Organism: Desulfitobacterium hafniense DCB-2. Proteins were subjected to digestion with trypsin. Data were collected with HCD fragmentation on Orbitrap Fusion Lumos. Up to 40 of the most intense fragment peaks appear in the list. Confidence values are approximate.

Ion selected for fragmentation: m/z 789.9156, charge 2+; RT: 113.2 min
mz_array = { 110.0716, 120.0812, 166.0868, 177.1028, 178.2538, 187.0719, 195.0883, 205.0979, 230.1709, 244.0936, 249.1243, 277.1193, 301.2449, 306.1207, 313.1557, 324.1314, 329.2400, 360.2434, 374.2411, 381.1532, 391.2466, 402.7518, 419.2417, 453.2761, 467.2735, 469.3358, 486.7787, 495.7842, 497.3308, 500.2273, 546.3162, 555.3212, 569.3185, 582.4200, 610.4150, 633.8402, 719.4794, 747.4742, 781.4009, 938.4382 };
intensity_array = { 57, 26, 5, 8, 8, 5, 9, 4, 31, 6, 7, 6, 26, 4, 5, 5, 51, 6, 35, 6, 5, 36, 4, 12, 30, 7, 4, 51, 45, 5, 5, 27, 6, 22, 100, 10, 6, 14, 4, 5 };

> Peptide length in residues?
The peptide has 12 residues.

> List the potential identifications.
[TMT6plex]-VPALHGEGFEFF
Match confidence: confident

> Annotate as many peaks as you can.
166.0868 -> y1, 313.1557 -> y2, 329.2400 -> b1, 497.3308 -> b3, 610.4150 -> b4, 747.4742 -> b5, 402.7518 -> b6²⁺, 467.2735 -> b7²⁺, 495.7842 -> b8²⁺, 569.3185 -> b9²⁺, 633.8402 -> b10²⁺, 486.7787 -> b8-H2O²⁺, 301.2449 -> a1, 469.3358 -> a3, 582.4200 -> a4, 719.4794 -> a5, 781.4009 -> precursor-NH3²⁺, 177.1028 -> int(GF-CO), 187.0719 -> int(GE), 195.0883 -> int(HG), 205.0979 -> int(GF), 244.0936 -> int(GEG), 249.1243 -> int(FE-CO), 277.1193 -> int(FE), 306.1207 -> int(HGE-H2O), 324.1314 -> int(HGE), 381.1532 -> int(HGEG), 419.2417 -> int(PALH), 110.0716 -> H immonium, 120.0812 -> F immonium, 230.1709 -> whole tag

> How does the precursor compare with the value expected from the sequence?
The theoretical value, m/z 789.9113, yields a relative error of +5.4 ppm.

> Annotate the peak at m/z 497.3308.
That's b3 at m/z 497.3308, in other words the first 3 residues (VPA), charge 1+.

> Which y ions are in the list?
y1 and y2.